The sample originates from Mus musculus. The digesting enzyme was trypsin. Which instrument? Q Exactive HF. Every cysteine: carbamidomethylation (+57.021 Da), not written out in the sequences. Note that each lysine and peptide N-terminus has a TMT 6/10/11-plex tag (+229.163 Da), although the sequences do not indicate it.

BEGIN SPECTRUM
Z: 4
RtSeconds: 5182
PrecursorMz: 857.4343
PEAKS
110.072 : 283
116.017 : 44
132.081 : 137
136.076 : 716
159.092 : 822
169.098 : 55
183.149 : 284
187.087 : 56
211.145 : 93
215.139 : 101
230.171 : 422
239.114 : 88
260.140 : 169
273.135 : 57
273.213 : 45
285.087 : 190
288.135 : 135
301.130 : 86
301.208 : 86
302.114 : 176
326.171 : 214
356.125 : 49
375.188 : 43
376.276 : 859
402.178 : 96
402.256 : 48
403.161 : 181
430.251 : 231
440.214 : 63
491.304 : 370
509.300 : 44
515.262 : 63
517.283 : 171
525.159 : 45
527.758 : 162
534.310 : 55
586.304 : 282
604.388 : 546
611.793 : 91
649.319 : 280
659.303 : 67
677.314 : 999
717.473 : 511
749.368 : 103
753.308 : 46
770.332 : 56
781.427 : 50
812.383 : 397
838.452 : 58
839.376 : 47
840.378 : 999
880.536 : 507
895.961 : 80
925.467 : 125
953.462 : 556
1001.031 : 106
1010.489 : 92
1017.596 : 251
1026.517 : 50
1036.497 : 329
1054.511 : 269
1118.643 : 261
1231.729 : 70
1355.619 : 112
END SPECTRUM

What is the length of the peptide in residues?
Length: 26 residues.

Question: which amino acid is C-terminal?
It is lysine (K).

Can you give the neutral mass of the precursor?
3425.708 Da, found by subtracting 1.00728 from the m/z and multiplying the difference by 4.

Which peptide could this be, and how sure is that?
{"AESCYLTWDAPLDNGGSEITHYIIDK": "99%"}

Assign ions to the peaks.
b4 677.314
b5 840.378
y1 376.276
Imm-W 159.092
Imm-Y 136.076
b6 953.462
y3 604.388
y4 717.473
y5 880.536
whole tag 230.171
a5 812.383
y2 491.304
b7-H2O 1036.497
PL-CO internal 183.149
Imm-H 110.072
a4 649.319
b7 1054.511
y7 1118.643
y6 1017.596
b2 430.251
PLD internal 326.171
TWD internal 403.161
WD internal 302.114
b3 517.283
TW-CO internal 260.140
TW internal 288.135
a6 925.467
b9 1355.619
y16 2+ 1001.031
LT internal 215.139
THY internal 402.178
PL internal 211.145
TH internal 239.114
HY internal 301.130
b1 301.208
y14 2+ 895.961
y8 1231.729
b4-H2O 659.303
ITHY internal 515.262
PLDN internal 440.214
y13 2+ 838.452
HY-CO internal 273.135
AP internal 169.098
a7 1026.517
y12 2+ 781.427
a2 402.256
a1 273.213
y6 2+ 509.300

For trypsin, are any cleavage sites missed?
No missed cleavages.

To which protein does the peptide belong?
Titin (Ttn, A2ASS6), residues 17300 to 17325.

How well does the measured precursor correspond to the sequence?
Calculation gives m/z 857.4287, hence an error of +6.6 ppm.

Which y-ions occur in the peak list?
y1, y2, y3, y4, y5, y6, y7, y8, y12, y13, y14 and y16.